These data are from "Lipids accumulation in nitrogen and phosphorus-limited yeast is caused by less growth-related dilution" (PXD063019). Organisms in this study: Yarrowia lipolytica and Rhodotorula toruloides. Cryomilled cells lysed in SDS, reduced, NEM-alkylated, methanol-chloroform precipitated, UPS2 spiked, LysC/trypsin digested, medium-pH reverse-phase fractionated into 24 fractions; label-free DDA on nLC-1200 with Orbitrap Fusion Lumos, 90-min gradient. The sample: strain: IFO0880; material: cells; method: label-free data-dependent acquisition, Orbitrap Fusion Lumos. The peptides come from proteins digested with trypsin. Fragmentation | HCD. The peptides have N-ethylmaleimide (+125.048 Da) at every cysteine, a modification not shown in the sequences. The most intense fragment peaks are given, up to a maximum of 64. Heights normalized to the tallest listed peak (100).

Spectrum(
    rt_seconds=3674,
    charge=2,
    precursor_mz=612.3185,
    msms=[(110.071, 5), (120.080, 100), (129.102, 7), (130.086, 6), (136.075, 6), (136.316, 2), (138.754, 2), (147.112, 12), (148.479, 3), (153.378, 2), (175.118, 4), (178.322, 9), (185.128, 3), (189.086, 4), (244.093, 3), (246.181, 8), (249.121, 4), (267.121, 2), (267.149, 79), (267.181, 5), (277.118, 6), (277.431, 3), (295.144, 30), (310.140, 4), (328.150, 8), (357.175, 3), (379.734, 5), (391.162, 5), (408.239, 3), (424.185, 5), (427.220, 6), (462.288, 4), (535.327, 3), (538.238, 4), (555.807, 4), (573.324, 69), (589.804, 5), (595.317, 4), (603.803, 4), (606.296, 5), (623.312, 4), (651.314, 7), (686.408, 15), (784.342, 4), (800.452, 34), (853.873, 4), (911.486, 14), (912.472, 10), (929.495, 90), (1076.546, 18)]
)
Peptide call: FFENLPTEVK (0.99)
Elemental formula: C58H86N12O17 | Monoisotopic mass: 1222.6234 Da | Error: -0.8 ppm | Matched intensity: 82% | Backbone bonds with an ion: 6 of 9 | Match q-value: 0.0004 | Neutral mass: 1222.622 Da | Residues the ladder does not order: P6-E8
Ions assigned: 120.080 is imm(F); 129.102 is y1-H2O; 130.086 is y1-NH3; 147.112 is y1; 244.093 is int EN; 246.181 is y2; 249.121 is int FE-CO; 267.149 is a2; 277.118 is int FE; 295.144 is b2; 310.140 is int PTE-H2O; 328.150 is int PTE; 357.175 is int ENL; 391.162 is int FEN; 424.185 is b3; 427.220 is int PTEV; 573.324 is y5; 603.803 is parent-NH3 2+; 651.314 is b5; 686.408 is y6; 800.452 is y7; 911.486 is y8-H2O; 912.472 is y8-NH3; 929.495 is y8